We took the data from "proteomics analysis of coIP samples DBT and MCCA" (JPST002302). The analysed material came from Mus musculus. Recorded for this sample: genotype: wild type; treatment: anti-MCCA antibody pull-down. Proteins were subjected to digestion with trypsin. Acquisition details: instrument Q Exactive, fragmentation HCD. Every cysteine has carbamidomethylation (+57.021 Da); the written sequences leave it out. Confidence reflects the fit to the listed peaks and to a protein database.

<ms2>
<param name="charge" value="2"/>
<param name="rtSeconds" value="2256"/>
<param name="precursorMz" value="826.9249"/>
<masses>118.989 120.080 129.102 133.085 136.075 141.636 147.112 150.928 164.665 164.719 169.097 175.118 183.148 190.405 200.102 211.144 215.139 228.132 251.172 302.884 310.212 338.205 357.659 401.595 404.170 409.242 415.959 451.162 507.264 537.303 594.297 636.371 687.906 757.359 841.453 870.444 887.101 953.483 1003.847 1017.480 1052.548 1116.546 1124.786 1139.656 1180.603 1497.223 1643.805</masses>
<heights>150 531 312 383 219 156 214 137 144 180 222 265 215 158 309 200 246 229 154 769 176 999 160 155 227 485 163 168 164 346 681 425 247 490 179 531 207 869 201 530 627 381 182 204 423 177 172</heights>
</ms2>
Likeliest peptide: [-17.0265]-QLIAQVM[+15.9949]LYSQGFR, very strong, 99%
Intensity explained: 59% | Bond coverage: 9 of 13 | Species: Mus musculus
Peaks accounted for: y1+ at 175.118; y4+ at 507.264; y5+ at 594.297; y6+ at 757.359; y7+ at 870.444; y8+ at 1017.480; y9+ at 1116.546; b3+ at 338.205; b4+ at 409.242; b5+ at 537.303; b6+ at 636.371; y8-CH4SO+ at 953.483; y9-CH4SO+ at 1052.548; y10-CH4SO+ at 1180.603; a3+ at 310.212; int. AQ at 200.102; int. QV at 228.132; immonium F at 120.080; immonium Y at 136.075